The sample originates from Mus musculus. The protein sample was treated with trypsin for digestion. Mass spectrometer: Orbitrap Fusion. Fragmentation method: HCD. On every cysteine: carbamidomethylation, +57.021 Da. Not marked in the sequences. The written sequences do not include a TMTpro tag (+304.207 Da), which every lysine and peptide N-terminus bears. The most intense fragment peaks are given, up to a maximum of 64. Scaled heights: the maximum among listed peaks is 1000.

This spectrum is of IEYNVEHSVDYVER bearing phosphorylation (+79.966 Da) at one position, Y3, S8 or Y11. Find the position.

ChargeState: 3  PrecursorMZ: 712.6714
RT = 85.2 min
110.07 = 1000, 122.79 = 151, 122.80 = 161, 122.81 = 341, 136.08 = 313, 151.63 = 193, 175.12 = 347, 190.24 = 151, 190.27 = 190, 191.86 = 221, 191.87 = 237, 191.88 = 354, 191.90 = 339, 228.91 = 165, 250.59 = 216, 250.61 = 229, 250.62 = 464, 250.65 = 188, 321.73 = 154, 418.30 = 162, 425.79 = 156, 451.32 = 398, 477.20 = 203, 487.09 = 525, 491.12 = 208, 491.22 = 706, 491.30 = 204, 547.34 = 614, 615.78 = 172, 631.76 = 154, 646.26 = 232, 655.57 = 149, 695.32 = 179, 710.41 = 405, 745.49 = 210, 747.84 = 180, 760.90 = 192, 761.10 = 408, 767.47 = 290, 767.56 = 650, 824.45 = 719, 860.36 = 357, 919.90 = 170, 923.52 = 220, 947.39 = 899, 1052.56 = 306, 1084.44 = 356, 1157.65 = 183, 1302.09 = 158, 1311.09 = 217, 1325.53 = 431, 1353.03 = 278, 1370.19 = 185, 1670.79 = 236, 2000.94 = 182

With the modification on Y11 there is a fit to y4 at 646.26 and y6 at 860.36; with it on S8 there is not. Ion evidence (b3 at 710.41, b4 at 824.45 and y7 at 947.39) fits Y11, not Y3. It is on Y11, making the peptide IEYNVEHSVDY[Phospho]VER.

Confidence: confident, 99%
Peak labels: y1 +R at 175.12; y4 +Y[Phospho]VE at 646.26; y6 +VD at 860.36; y7 +S at 947.39; y8 +H at 1084.44; b1 +I at 418.30; b2 +E at 547.34; b3 +Y at 710.41; b4 +N at 824.45; b5 +V at 923.52; b6 +E at 1052.56; imm. H at 110.07; imm. Y at 136.08